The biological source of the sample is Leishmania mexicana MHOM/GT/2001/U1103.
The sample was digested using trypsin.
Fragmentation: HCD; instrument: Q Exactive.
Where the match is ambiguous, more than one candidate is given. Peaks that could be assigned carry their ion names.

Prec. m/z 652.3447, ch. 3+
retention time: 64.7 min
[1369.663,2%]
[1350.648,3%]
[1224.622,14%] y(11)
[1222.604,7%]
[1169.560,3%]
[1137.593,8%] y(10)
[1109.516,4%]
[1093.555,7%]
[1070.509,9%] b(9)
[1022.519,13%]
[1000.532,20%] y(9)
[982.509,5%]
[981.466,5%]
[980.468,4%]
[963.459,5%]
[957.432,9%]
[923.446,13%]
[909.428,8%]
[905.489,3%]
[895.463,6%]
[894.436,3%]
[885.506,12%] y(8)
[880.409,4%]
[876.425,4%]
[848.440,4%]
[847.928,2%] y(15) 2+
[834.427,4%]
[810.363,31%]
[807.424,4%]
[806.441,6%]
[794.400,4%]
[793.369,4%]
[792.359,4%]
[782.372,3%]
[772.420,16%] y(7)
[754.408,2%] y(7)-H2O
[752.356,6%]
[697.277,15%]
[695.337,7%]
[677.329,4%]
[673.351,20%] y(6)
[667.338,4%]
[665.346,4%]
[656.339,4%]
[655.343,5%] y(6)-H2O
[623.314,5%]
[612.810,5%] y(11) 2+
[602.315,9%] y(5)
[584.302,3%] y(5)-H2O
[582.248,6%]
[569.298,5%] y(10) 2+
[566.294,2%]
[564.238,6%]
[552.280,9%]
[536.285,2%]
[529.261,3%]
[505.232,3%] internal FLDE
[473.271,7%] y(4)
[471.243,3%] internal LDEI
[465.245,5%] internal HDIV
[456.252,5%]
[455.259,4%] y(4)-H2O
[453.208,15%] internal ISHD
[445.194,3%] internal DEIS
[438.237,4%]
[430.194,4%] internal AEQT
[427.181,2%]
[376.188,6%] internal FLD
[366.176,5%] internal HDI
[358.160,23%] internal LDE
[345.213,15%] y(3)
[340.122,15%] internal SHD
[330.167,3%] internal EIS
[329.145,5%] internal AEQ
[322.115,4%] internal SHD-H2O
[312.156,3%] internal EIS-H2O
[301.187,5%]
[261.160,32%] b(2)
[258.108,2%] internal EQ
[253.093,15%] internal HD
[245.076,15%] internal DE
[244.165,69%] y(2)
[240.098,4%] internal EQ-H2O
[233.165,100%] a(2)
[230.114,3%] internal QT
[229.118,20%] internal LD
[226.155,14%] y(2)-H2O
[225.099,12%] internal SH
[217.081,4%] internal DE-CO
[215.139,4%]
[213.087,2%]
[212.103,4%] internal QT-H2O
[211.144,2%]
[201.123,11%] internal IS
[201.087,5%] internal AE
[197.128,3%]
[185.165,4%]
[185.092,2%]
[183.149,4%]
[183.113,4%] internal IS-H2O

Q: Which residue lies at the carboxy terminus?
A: Lysine [K].

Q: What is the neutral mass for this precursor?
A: 1954.012 Da, where the mass equals 3 times (m/z − 1.00728).

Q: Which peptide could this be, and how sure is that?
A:
- LFLDEISHDIVAEQTPK 99%

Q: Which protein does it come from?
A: Replication factor C, subunit 5 (LMXM_36_6710, E9AUA7), residues 258 to 274.

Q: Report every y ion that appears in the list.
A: y2, y3, y4, y5, y6, y7, y8, y9, y10, y11 and y15.